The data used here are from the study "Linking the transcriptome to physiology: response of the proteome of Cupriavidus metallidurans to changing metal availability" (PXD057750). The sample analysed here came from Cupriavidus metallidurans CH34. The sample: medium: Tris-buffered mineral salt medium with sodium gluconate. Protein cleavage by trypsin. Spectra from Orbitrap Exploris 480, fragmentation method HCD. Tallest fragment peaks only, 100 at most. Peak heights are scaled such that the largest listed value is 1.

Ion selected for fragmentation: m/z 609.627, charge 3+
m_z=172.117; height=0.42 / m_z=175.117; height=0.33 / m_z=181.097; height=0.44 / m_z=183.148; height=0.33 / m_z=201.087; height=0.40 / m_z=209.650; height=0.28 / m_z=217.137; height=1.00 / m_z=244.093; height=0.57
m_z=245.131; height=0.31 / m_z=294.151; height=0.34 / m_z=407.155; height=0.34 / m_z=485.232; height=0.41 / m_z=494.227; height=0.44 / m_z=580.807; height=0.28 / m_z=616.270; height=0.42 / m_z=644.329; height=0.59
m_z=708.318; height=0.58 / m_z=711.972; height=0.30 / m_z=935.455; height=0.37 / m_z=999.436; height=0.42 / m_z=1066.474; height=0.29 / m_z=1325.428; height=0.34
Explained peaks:
* 294.151 = y2 +M(+15.99)K
* 494.227 = y4 +EA
* 708.318 = y6 +DV
* 999.436 = y8 +YQ
* 245.131 = b2 +MI
* 616.270 = b6
* 217.137 = a2
* 244.093 = GAD internal
* 407.155 = YQD internal
Best candidate: MIGADQLVYQDVEAM(+15.99)K
Estimated confidence: good
Modifications: oxidation on M15
Elemental formula: C78H127N19O27S2
Cleavages seen: 6 of 15
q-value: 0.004
Protein: Amidophosphoribosyltransferase (purF, Q1LKI9)
Protein positions: 429-444
Neutral mass: 1825.859 Da